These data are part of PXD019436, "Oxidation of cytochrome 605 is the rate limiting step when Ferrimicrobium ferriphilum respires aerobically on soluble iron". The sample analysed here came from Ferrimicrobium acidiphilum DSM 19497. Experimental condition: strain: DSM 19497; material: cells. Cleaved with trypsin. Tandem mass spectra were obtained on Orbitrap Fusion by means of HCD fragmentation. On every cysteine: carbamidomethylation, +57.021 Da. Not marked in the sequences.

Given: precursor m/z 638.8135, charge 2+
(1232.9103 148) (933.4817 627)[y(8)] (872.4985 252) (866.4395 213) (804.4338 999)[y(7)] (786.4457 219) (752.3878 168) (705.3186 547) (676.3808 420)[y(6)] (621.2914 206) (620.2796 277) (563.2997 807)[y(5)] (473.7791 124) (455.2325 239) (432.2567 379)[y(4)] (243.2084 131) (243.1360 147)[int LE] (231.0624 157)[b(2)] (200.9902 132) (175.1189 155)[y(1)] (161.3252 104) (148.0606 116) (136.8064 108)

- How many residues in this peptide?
  Peptide length = 11 residues.

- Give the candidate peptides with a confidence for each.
  DDLEQIMSVAR [99%]

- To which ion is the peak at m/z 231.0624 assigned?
  m/z 231.0624 represents b(2), namely the first 2 residues (DD), charge 1+.

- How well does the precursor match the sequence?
  The m/z calculates to 638.8137, so the error is -0.4 ppm.

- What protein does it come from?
  Aspartate carbamoyltransferase (pyrB, A0A0D8FSD5), residues 17 to 27.